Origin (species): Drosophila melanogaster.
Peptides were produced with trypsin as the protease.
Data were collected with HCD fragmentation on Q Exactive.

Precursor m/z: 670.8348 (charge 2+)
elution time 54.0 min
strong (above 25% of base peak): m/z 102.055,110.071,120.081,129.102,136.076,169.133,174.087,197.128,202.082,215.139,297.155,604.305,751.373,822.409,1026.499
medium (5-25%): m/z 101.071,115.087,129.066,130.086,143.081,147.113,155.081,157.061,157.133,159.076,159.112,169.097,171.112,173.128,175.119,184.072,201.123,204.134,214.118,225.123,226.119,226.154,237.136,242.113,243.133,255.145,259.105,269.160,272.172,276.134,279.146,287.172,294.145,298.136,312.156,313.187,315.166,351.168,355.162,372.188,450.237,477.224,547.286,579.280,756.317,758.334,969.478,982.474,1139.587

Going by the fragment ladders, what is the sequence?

The precursor m/z of 670.8348 at charge 2+ translates to a neutral mass of 1339.655 Da.

y-ion ladder, read starting at the C-terminus, from H2O plus a proton (19.018):
y1 175.119: +156.101 = R
y2 272.172: +97.053 = P
y? 547.286: +275.114 = a gap (could be F + Q, or K + M(+15.99), in either order)
y? 604.305: +57.019 = G
y? 751.373: +147.068 = F
y? 822.409: +71.036 = A
y? 969.478: +147.069 = F
y? 1026.499: +57.021 = G
y? 1139.587: +113.088 = L/I
From the final y ion to the whole peptide (MH+): 201.08 = a gap (could be N + S, in either order)

For the b series, read from the N-terminus and start from a proton (1.007):
b2 202.082: +201.075 = a gap (could be N + S, in either order)
b3 315.166: +113.084 = L/I
b4 372.188: +57.022 = G

So far the sequence reads (201.075 Da)LGFAFG(275.114 Da)PR, with masses in place of the unread parts. L stands for leucine or isoleucine, which have the same mass.

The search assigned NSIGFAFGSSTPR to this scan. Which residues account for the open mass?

201.075: NS, 201.075 by calculation
275.114: SST, 275.112 by calculation
Its calculated mass is 1339.652 Da, and the precursor gives 1339.655.

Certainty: confident
Ion assignments: Imm-F = 120.081, int. IG = 171.112, int. SI-CO = 173.128, a2 = 174.087, y1 = 175.119, b2-H2O = 184.072, int. SI = 201.123, b2 = 202.082, y2-NH3 = 255.145, y2 = 272.172, int. GFA = 276.134, a3 = 287.172, y6-NH3(2+) = 294.145, b3-H2O = 297.155, b3-NH3 = 298.136, b3 = 315.166, b4-NH3 = 355.162, b4 = 372.188, y5 = 547.286, y6 = 604.305, y7 = 751.373, y8 = 822.409, y9 = 969.478, y10 = 1026.499, y11 = 1139.587